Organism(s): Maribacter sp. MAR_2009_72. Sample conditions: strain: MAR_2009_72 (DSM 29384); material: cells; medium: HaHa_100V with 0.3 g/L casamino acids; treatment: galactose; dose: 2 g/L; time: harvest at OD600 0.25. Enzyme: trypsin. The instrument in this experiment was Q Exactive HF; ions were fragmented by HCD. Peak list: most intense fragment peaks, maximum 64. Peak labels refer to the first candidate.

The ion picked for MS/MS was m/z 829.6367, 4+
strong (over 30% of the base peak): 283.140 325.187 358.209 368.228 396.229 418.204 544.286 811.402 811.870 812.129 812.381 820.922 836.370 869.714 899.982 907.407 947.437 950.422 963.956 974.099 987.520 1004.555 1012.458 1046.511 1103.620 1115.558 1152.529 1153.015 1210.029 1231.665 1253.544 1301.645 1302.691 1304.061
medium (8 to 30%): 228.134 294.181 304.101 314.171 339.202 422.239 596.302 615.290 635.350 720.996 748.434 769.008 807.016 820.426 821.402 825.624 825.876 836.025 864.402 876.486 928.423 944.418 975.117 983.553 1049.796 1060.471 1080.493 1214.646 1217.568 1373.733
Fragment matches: [(283.140, "b3+"), (314.171, "int(LAE)"), (325.187, "int(PNL)"), (368.228, "a4+"), (396.229, "b4+"), (418.204, "y3+"), (596.302, "b6+"), (807.016, "y21+++"), (811.870, "y29++++"), (836.025, "y22+++"), (869.714, "y23+++"), (907.407, "y24+++"), (928.423, "b26+++"), (947.437, "y16++"), (950.422, "y25+++"), (974.099, "y26+++"), (1049.796, "y28+++"), (1060.471, "y9+"), (1080.493, "y18++"), (1152.529, "y20++"), (1210.029, "y21++"), (1253.544, "y22++"), (1304.061, "y23++")]
Sequence: APNLAELTSN(+0.98)GSHEGTNRYEIGNENLDNER 0.80; else other 0.20